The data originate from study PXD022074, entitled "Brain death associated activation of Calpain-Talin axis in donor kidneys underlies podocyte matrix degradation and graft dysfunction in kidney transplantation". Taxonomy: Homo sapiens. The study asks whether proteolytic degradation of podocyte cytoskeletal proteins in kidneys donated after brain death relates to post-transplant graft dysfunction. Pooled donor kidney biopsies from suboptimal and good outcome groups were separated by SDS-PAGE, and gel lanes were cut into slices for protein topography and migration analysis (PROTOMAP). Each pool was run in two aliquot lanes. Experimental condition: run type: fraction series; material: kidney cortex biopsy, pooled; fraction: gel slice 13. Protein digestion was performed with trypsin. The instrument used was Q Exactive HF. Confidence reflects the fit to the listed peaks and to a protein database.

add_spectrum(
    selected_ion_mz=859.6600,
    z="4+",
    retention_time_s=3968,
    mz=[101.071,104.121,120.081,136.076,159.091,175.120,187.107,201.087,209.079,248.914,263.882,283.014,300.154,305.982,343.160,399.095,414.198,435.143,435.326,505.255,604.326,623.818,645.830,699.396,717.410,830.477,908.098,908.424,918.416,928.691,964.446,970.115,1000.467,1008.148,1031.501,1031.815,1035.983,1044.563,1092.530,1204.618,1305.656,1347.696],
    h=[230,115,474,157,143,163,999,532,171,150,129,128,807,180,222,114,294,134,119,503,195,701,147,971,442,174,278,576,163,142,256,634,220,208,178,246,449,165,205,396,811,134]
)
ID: DVQALWTNDHALAWHLSDDFREDPVAWAR as its M+1 isotope - 0.50; else DVQALWTN(deam)DHALAWHLSDDFREDPVAWAR - 0.35
Observed mass: 3434.611 Da (M+1 peak)
Fragment annotation, taking the likeliest candidate:
101.07  Q immonium
120.08  F immonium
159.09  W immonium
175.12  y1
187.11  a2
343.16  b3
414.20  b4
623.82  y10 2+
699.40  y6
908.10  y23 3+
908.42  y23 3+ isotope
970.12  y24 3+
1000.47  y16 2+
1031.50  y26 3+
1035.98  y17 2+
1092.53  y18 2+